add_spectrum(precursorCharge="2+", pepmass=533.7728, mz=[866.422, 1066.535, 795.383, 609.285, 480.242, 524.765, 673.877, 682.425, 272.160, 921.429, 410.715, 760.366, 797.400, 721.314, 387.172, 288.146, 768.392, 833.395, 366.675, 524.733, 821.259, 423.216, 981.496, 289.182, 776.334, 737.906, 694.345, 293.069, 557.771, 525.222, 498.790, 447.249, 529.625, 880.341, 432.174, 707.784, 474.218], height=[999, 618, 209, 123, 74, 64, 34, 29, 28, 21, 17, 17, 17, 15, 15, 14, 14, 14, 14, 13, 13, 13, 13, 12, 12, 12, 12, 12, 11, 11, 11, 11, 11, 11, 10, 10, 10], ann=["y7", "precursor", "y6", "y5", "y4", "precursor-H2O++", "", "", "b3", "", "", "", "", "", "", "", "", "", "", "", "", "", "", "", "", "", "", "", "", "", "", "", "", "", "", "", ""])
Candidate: SIAK(+58.01)EGFEK (0.75); alternatively something unlisted (0.25)

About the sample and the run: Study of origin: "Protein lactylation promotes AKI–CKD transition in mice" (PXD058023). Sample organism: Mus musculus. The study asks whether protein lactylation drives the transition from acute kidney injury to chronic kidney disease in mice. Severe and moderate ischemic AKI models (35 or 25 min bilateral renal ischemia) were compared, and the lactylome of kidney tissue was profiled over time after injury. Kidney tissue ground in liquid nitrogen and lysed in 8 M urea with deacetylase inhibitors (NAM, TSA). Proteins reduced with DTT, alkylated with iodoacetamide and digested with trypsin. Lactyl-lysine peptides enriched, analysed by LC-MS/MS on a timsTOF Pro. Recorded for this sample: material: kidney. Peptides were produced with trypsin as the protease. What were the spectra measured on? timsTOF Pro. Fragment peaks have been charge-reduced to 1+ wherever their charge could be determined.